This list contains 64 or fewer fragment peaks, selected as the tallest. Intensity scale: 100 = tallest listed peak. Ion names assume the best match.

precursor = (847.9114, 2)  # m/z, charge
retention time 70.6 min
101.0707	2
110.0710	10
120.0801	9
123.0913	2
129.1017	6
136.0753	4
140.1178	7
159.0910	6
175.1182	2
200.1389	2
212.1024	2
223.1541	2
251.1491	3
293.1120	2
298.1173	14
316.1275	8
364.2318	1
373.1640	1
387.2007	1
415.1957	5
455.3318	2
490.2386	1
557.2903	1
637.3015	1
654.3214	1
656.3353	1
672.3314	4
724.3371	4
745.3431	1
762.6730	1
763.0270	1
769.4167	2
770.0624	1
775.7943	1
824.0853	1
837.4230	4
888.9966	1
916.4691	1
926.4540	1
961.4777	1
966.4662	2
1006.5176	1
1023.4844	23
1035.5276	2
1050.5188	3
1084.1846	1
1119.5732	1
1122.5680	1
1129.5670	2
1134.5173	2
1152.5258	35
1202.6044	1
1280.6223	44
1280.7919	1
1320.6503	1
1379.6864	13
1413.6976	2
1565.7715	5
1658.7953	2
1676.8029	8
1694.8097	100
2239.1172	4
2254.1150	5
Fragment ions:
m/z 175.1182: y1+
m/z 490.2386: y3+
m/z 637.3015: y4+
m/z 724.3371: y5+
m/z 837.4230: y6+
m/z 966.4662: y7+
m/z 1023.4844: y8+
m/z 1152.5258: y9+
m/z 1280.6223: y10+
m/z 1379.6864: y11+
m/z 1565.7715: y12+
m/z 316.1275: b2+
m/z 415.1957: b3+
m/z 672.3314: b5+
m/z 1134.5173: y9-H2O+
m/z 298.1173: b2-H2O+
m/z 654.3214: b5-H2O+
m/z 387.2007: a3+
m/z 1694.8097: precursor+
m/z 120.0801: imm. F
m/z 159.0910: imm. W
Possible peptides:
#1 (ac)-SWVKEGELSFWER - confident, 99%
Chemical formula: C79H111N19O23
Theoretical neutral mass: 1693.8100 Da
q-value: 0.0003
Source protein: Alkyl transferase (DHDDS, A0AAA9RV84)
Protein positions: 2-14
Taxon: Bos taurus
Stretches of unproven order: W11-E12

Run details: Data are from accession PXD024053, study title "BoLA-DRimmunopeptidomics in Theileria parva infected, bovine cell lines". The origin of the sample is Bos taurus. Cell lysis, BoLA-I depletion then BoLA-DR immunoaffinity capture (ILA-21), acid elution, RP-HPLC fractionation with odd/even pooling; nanoLC-MS/MS on PepMap C18, HCD top20 on Orbitrap Fusion Lumos or Q Exactive HF-X. Digestion protocol: none (no protease).